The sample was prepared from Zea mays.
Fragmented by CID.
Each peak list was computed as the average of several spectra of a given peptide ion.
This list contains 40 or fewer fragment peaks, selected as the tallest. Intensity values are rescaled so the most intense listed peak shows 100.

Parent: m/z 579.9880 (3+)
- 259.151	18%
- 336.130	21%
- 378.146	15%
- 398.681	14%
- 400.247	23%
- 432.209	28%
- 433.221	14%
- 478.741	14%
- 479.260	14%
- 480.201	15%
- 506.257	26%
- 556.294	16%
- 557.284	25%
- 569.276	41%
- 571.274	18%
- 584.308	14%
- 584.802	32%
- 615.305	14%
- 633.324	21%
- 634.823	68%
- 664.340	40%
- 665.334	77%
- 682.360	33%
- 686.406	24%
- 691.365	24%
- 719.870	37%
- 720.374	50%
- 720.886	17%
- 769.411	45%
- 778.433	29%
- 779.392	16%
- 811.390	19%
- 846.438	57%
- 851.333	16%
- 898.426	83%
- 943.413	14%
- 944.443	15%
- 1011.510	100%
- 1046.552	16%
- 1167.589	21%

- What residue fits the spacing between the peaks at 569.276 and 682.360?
  Taking the difference yields 113.084, in agreement with leucine or isoleucine (L/I), residue mass 113.084.

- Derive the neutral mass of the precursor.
  Subtract 1.00728 from the m/z and multiply the result by 3: 1736.942 Da.

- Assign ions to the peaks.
  * 432.209 = y(3)
* 569.276 = y(4)
* 682.360 = y(5)
* 811.390 = y(6)
* 898.426 = y(7)
* 1011.510 = y(8)
* 506.257 = y(8)^2
* 1167.589 = y(10)
* 584.308 = y(10)^2
* 634.823 = y(11)^2
* 691.365 = y(12)^2
* 719.870 = y(13)^2
* 769.411 = y(14)^2
* 664.340 = y(5)-H2O
* 665.334 = y(5)-NH3
* 720.374 = y(13)^2+i
* 720.886 = y(13)^2+2i

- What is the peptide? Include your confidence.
  SLVGITGVISEIHQER
Conf.: 99%

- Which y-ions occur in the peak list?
  y3, y4, y5, y6, y7, y8, y10, y11, y12, y13 and y14.

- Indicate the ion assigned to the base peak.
  m/z 1011.510 = y(8); the last 8 residues (ISEIHQER), charge 1+.

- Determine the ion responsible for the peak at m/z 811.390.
  mz=811.390; ion=y(6); description=the last 6 residues (EIHQER), charge 1+